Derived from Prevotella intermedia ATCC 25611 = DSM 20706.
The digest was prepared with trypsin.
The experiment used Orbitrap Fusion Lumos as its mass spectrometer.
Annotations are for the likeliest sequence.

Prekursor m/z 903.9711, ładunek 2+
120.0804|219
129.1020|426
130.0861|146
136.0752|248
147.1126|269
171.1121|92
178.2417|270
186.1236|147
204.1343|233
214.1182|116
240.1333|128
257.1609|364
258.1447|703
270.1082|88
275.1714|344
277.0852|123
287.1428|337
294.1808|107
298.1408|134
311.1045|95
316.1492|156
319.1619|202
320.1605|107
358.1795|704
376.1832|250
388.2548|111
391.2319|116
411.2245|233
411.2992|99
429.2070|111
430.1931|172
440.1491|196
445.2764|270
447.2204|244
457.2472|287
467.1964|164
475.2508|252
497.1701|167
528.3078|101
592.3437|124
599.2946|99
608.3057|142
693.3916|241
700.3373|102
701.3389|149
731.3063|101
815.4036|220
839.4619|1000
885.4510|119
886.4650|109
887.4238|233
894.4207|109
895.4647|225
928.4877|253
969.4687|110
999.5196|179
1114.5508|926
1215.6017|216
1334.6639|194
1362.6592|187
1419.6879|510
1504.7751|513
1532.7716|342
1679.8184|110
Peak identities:
m/z 147.11: y1
m/z 275.17: y2
m/z 388.25: y3
m/z 445.28: y4
m/z 592.34: y5
m/z 693.39: y6
m/z 815.40: b7
m/z 928.49: b8
m/z 999.52: b9
m/z 1114.55: b10
m/z 1215.60: b11
m/z 608.31: b11++
m/z 1362.66: b12
m/z 1419.69: b13
m/z 1532.77: b14
m/z 129.10: y1-H2O
m/z 130.09: y1-NH3
m/z 257.16: y2-H2O
m/z 258.14: y2-NH3
m/z 298.14: b3-NH3
m/z 599.29: b11-H2O++
m/z 701.34: b13-H2O++
m/z 1334.66: a12
m/z 1504.78: a14
m/z 895.46: precursor-NH3++
m/z 120.08: imm(F)
Peptide: LSNSRQEIADTFGIQK
Estimated confidence: confident, 99%
Other candidates: -
PTMs: none
Elemental formula: C77H127N23O27
Calculated monoisotopic mass: 1805.9272 Da
Matched intensity: 50%
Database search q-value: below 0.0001
Observed mass: 1805.928 Da
Residues whose order the peaks leave open: L1-E7